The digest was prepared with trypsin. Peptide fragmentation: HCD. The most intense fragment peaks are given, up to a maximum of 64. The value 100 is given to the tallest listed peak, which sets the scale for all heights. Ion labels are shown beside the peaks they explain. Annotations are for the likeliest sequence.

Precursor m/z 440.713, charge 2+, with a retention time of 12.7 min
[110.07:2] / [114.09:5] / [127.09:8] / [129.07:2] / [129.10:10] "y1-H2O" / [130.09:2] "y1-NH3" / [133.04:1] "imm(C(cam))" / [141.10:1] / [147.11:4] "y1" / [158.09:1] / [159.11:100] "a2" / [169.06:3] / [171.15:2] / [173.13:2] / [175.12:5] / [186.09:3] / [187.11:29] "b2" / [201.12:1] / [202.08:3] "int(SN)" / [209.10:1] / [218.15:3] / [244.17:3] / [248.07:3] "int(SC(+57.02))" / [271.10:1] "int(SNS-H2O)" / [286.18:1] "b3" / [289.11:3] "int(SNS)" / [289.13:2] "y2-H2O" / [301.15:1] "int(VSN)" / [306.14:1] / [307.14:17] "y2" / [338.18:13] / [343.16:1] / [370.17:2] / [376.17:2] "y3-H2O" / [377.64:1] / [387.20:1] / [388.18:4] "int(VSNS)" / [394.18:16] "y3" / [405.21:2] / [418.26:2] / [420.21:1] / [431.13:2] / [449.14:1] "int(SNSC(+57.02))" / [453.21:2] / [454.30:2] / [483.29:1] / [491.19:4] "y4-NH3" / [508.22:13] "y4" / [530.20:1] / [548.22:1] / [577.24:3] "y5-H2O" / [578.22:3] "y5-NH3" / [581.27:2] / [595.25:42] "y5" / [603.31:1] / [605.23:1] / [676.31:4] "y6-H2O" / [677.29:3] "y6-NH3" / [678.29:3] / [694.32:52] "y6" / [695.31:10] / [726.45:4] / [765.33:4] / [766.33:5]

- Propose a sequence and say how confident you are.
  SVVSNSC(+57.02)K (0.99)

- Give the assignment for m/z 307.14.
  Peak m/z 307.14 -> y2: the last 2 residues (CK), charge 1+.

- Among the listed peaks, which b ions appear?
  b2 and b3.

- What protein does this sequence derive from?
  Flavin-containing monooxygenase 1 (FMO1, Q01740), residues 57 to 64.

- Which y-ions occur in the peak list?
  y1, y2, y3, y4, y5 and y6.